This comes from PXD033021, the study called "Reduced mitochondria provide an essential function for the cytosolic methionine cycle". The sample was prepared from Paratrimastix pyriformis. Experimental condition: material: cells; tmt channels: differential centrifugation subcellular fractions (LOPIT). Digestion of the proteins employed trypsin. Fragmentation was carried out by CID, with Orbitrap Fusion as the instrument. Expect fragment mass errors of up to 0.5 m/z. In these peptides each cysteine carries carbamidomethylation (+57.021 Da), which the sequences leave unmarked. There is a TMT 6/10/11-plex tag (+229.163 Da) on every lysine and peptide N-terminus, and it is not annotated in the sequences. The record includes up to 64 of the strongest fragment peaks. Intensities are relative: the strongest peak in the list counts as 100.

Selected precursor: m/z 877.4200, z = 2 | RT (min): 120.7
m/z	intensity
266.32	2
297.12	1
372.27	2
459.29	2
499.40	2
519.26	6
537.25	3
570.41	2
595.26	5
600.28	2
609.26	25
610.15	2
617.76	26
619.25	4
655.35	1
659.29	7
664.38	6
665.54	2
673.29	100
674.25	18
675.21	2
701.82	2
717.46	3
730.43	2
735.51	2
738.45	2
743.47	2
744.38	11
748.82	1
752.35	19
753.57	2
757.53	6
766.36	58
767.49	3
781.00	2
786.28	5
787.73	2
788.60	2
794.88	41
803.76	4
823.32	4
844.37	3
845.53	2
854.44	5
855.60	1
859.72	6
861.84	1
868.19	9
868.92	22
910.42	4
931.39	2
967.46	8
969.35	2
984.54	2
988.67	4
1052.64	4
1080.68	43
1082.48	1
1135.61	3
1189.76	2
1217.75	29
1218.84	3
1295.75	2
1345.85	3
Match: GTACFGSGLHQWGF (99%)
Calculated mass: 1752.8245 Da; Bond coverage: 10 of 13; Precursor neutral mass: 1752.825 Da; Termini: one end was not made by the enzyme; Residues whose order the peaks leave open: G1-A3, W12-G13
Assignments:
| m/z | ion |
|---|---|
| 673.29 | b11++ |
| 766.36 | b5 |
| 1080.68 | b9 |
| 794.88 | b13++ |
| 1217.75 | b10 |
| 609.26 | b10++ |
| 868.19 | p-H2O++ |
| 967.46 | b8 |
| 519.26 | y4-H2O |
| 823.32 | b6 |
| 910.42 | b7 |
| 619.25 | b4 |
| 1052.64 | a9 |
| 767.49 | b5 M+1 |
| 1345.85 | b11 |
| 537.25 | y4 |
| 844.37 | y7 |
| 1218.84 | b10 M+1 |
| 1135.61 | y10 |
| 459.29 | b3 |